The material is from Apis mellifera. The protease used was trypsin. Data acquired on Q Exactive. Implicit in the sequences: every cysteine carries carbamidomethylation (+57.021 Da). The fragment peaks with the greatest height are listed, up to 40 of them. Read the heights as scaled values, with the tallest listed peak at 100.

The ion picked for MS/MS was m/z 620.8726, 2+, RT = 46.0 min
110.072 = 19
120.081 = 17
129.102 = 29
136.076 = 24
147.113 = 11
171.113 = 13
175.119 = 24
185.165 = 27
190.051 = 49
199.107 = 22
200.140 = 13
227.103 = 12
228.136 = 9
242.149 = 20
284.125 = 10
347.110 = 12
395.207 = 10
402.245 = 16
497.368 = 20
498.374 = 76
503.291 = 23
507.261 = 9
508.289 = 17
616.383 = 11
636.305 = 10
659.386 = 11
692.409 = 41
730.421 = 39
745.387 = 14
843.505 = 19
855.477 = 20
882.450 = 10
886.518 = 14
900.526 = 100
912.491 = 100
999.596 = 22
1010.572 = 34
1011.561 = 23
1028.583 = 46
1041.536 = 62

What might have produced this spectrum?
* VLQGLNLTINR (prob. 0.99)

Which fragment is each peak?
175.119 (y1); 185.165 (a2); 402.245 (y3); 503.291 (y4); 616.383 (y5); 730.421 (y6); 843.505 (y7); 900.526 (y8); 1010.572 (y9-H2O); 1011.561 (y9-NH3); 1028.583 (y9)